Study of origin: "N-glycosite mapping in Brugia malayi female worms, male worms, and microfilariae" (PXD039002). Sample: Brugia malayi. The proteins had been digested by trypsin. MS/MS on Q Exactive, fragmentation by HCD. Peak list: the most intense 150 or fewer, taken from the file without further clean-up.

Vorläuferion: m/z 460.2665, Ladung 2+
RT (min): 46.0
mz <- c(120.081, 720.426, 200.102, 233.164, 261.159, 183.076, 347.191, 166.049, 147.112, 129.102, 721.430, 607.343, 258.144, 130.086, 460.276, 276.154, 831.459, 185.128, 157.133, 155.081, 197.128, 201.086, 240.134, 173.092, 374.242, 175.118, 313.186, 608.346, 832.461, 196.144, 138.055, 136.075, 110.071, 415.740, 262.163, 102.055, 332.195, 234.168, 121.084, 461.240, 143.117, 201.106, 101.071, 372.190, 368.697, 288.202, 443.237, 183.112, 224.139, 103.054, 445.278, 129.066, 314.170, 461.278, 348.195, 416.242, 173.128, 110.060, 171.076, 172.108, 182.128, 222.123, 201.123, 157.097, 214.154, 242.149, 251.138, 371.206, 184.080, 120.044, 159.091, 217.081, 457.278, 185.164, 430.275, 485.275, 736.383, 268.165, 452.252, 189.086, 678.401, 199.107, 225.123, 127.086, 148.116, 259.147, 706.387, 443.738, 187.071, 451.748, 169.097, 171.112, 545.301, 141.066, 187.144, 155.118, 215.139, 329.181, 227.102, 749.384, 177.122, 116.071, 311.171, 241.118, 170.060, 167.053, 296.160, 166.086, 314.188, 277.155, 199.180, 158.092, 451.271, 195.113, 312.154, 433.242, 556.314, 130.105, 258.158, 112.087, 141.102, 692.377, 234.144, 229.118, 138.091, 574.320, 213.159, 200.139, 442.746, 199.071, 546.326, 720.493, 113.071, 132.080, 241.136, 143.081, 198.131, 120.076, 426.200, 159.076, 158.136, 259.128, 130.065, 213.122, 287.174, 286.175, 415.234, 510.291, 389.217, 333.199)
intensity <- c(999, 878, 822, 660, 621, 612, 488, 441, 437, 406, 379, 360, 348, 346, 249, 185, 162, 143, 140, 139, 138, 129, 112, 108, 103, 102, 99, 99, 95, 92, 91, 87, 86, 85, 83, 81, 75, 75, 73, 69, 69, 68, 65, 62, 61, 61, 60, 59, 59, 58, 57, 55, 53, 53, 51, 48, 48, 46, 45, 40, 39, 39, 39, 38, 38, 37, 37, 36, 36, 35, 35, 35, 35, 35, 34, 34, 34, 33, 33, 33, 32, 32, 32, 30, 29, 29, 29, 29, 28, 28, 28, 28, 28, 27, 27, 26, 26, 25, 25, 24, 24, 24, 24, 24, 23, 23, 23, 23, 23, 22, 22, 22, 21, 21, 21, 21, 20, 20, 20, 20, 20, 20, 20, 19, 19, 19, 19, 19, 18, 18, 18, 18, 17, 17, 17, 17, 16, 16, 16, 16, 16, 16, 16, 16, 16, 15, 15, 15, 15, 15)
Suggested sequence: AQLFIAEK, 0.98
Elemental formula: C43H70N10O12
Intensity explained: 71%
Backbone bonds with an ion: 5 of 7
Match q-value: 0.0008
Source protein: Phosphoenolpyruvate carboxykinase [GTP] (bma-pck-1, A0A0J9XT10)
Location: 94-101
Species: Brugia malayi
Precursor neutral mass: 918.518 Da
Residues the ladder does not order: A1-Q2, F4-I5
Matched peaks: {"101.071": "immonium Q", "102.055": "immonium E", "120.081": "immonium F", "121.084": "immonium F isotope", "129.102": "y1-H2O", "130.086": "y1-NH3", "130.105": "y1-H2O isotope", "147.112": "y1", "148.116": "y1 isotope", "157.133": "IA-CO internal", "158.136": "IA-CO internal isotope", "172.108": "a2", "173.092": "AE-CO internal", "183.076": "b2-NH3", "184.080": "b2-NH3 isotope", "185.128": "IA internal", "200.102": "b2", "201.086": "AE internal", "201.106": "b2 isotope", "214.154": "QL-CO internal", "233.164": "LF-CO internal", "234.168": "LF-CO internal isotope", "242.149": "QL internal", "258.144": "y2-H2O", "259.128": "y2-NH3", "259.147": "y2-H2O isotope", "261.159": "LF internal", "262.163": "LF internal isotope", "276.154": "y2", "277.155": "y2 isotope", "296.160": "b3-NH3", "313.186": "b3", "314.170": "IAE internal", "314.188": "b3 isotope", "329.181": "y3-H2O", "332.195": "FIA internal", "333.199": "FIA internal isotope", "347.191": "y3", "348.195": "y3 isotope", "374.242": "LFI internal", "389.217": "QLF internal", "415.740": "y7-H2O^2+", "416.242": "y7-H2O^2+ isotope", "445.278": "LFIA internal", "451.748": "p-NH3^2+", "461.240": "FIAE internal", "556.314": "b5-NH3", "607.343": "y5", "608.346": "y5 isotope", "720.426": "y6", "721.430": "y6 isotope", "831.459": "y7-NH3", "832.461": "y7-NH3 isotope"}